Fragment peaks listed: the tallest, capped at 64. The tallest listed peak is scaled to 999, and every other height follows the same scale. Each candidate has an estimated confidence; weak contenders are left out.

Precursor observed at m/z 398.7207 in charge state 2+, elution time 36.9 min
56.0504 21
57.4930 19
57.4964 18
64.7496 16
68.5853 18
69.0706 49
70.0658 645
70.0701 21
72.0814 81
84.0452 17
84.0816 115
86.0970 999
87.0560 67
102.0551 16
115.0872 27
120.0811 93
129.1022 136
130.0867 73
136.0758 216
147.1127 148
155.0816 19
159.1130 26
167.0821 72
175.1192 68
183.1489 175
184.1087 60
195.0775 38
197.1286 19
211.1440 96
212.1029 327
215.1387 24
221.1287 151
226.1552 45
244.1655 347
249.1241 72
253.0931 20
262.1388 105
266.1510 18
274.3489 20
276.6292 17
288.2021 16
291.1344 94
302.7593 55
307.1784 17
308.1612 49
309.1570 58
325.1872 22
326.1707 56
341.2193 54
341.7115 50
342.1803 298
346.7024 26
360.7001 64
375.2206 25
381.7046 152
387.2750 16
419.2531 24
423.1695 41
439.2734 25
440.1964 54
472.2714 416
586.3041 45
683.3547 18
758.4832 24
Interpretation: IPNPMPK
How sure: highly likely, 90%
Modifications: none | Monoisotopic mass: 795.4313 Da | Precursor error: -5.6 ppm | Explained intensity: 61% | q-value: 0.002 | From protein: PDZ and LIM domain protein Zasp (Zasp52, A1ZA47) | Protein positions: 853-859 | Protein's organism: Drosophila melanogaster | Precursor neutral mass: 795.427 Da | Residues whose order the peaks leave open: P4-M5
Peak labels: P immonium at 70.0658; K-17 immonium at 84.0816; L/I immonium at 86.0970; N immonium at 87.0560; y(1)-18 at 129.1022; y(1)-17 at 130.0867; y(1) at 147.1127; a(2) at 183.1489; internal PN-28 at 184.1087; b(2) at 211.1440; internal PN at 212.1029; y(2)-18 at 226.1552; y(2) at 244.1655; b(3)-18 at 307.1784; b(3)-17 at 308.1612; internal PNP at 309.1570; b(3) at 325.1872; y(6)(2+) at 342.1803; internal PNPM at 440.1964; y(5) at 586.3041; y(6) at 683.3547

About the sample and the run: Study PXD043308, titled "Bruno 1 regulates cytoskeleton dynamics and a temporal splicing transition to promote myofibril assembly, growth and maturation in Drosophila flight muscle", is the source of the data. The sample analysed here came from Drosophila melanogaster. Sample conditions: material: flight muscle. For digestion, trypsin was used. Mass spectrometer Q Exactive HF, fragmentation HCD.